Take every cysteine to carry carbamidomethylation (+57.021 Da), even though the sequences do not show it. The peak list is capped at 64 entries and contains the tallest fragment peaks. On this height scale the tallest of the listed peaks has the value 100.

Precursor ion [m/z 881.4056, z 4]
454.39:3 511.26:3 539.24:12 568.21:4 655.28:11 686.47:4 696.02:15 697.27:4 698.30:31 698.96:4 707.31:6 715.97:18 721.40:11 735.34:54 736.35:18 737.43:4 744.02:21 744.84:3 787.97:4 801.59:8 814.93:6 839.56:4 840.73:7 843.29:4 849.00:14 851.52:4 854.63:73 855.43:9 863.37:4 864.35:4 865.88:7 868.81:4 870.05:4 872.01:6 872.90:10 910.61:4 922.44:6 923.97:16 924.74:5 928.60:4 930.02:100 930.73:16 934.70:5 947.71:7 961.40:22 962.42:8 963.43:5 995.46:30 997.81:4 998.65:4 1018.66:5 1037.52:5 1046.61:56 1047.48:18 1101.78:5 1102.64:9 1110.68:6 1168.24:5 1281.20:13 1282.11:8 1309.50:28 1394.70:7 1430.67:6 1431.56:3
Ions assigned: b5 (539.24), y19^3 (698.30), b13^2 (715.97), y7 (721.40), b7 (735.34), b7+i (736.35), y14^2 (744.02), b15^2 (814.93), y23^3 (854.63), y16^2 (865.88), y25^3 (930.02), b9 (961.40), b9+i (962.42), y27^3 (995.46), y18^2 (997.81), b18^2 (1018.66), y19^2 (1046.61), y21^2 (1168.24), y23^2 (1281.20), b13 (1430.67), b13+i (1431.56)
Likeliest peptide: GRDPIPVPEPEDQPTYEDPDETDHAPAPPPSR at M+1 (moderate); alternatively GRDPIPVPEPEDQ[Deamidated]PTYEDPDETDHAPAPPPSR (very weak)

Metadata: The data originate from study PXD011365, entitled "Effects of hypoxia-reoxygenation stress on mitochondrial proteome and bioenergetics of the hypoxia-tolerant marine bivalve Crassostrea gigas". The sample derives from Magallana gigas. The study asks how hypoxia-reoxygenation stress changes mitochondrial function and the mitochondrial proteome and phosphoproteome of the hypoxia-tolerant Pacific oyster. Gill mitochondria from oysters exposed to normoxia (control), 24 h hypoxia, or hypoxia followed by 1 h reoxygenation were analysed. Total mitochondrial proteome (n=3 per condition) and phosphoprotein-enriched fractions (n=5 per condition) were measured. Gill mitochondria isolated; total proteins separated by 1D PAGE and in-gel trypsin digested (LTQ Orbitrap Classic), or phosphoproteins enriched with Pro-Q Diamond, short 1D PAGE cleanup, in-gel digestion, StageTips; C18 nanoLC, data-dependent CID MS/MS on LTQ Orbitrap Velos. Sample details: material: gill mitochondria; extract: phosphoprotein-enriched mitochondrial proteins. Digestion of the proteins employed trypsin. MS2 resolution: low (0.5 m/z tolerance).